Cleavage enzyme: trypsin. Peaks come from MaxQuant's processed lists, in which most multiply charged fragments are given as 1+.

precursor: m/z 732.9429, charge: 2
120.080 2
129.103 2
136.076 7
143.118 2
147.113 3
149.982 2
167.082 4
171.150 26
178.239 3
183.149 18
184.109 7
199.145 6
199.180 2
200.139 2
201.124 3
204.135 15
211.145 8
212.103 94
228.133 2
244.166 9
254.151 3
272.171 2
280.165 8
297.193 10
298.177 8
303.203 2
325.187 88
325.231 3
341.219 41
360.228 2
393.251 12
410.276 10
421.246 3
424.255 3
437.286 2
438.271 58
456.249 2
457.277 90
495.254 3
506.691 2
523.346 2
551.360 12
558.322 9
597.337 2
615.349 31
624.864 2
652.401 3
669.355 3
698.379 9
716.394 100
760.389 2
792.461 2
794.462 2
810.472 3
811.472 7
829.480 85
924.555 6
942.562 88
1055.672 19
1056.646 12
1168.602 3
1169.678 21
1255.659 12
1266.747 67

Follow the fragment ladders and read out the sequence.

Precursor: m/z 732.9429; charge: 2+; neutral mass: 1463.871 Da.

y ions, from the C-terminus, starting at water plus a proton (19.018):
y1 147.113: +128.095 = K
y2 204.135: +57.022 = G
y3 303.203: +99.068 = V
y4 360.228: +57.025 = G
y5 457.277: +97.049 = P
y6 558.322: +101.045 = T
y7 615.349: +57.027 = G
y8 716.394: +101.045 = T
y9 829.480: +113.086 = L/I
y10 942.562: +113.082 = L/I
y12 1169.678: +227.116 = a gap (could be L/I + N, or Q + V, in either order)
y13 1266.747: +97.069 = P
Subtract the last y ion from the whole peptide (MH+): 198.13 = tentatively V + V

These singly charged ions give only part of the sequence: (198.13 Da)P(227.116 Da)LLTGTPGVGK. Read L as L or I.

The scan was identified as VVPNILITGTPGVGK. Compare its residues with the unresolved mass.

The gap of 198.13 is VV, calculated 198.137.
The gap of 227.116 is NI, calculated 227.127.
Whole peptide: calculated 1463.871 Da, measured 1463.871.

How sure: 0.99
Annotated peaks: 147.113 = y1 | 204.135 = y2 | 303.203 = y3 | 360.228 = y4 | 457.277 = y5 | 558.322 = y6 | 615.349 = y7 | 716.394 = y8 | 829.480 = y9 | 942.562 = y10 | 1169.678 = y12 | 1266.747 = y13 | 199.145 = b2 | 129.103 = y1-H2O | 597.337 = y7-H2O | 698.379 = y8-H2O | 811.472 = y9-H2O | 924.555 = y10-H2O | 624.864 = y13-H2O 2+ | 171.150 = a2 | 184.109 = internal-PN-CO | 200.139 = internal-NI-CO | 212.103 = internal-PN | 228.133 = internal-NI | 254.151 = internal-PGV | 325.187 = internal-PNI | 341.219 = internal-NIL | 424.255 = internal-VPNI | 438.271 = internal-PNIL | 652.401 = internal-PNILIT